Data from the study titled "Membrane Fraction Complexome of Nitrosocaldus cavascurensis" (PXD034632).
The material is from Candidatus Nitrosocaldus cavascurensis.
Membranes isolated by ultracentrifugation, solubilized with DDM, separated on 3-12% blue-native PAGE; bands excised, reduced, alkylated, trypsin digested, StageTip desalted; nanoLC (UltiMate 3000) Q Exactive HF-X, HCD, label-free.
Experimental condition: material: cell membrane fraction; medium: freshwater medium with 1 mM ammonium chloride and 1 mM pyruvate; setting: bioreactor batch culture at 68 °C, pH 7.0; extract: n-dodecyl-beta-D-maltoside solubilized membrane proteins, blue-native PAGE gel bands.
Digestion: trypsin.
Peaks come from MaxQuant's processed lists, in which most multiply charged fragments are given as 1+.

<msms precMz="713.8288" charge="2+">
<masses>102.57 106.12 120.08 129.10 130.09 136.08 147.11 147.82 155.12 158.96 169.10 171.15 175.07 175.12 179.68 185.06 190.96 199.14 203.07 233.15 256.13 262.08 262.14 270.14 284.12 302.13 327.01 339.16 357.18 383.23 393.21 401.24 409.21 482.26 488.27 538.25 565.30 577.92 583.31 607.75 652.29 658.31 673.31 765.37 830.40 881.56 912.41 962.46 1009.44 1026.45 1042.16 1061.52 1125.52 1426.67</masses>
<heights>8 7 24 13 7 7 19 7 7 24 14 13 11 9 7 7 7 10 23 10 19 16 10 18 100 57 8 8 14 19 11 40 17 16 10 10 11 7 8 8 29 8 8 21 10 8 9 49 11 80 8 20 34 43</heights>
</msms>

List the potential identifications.
DSVVNM(ox)INEFDK, 0.99

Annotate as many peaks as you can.
120.08 Imm-F, 129.10 y1-H2O, 130.09 y1-NH3, 147.11 y1, 171.15 internal VV-CO, 175.07 a2, 185.06 b2-H2O, 199.14 internal VV, 203.07 b2, 262.08 internal NM(ox), 262.14 y2, 284.12 b3-H2O, 302.13 b3, 339.16 internal INE-H2O, 357.18 internal INE, 409.21 y3, 538.25 y4, 652.29 y5, 765.37 y6, 912.41 y7, 962.46 y8-CH4SO, 1009.44 y8-NH3, 1026.45 y8, 1061.52 y9-CH4SO, 1125.52 y9

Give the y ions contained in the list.
y1, y2, y3, y4, y5, y6, y7, y8 and y9.

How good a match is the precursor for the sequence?
We calculate m/z 713.8296, so the error is -1.1 ppm.

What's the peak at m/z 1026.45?
m/z 1026.45 = y8; the last 8 residues (NMINEFDK), charge 1+.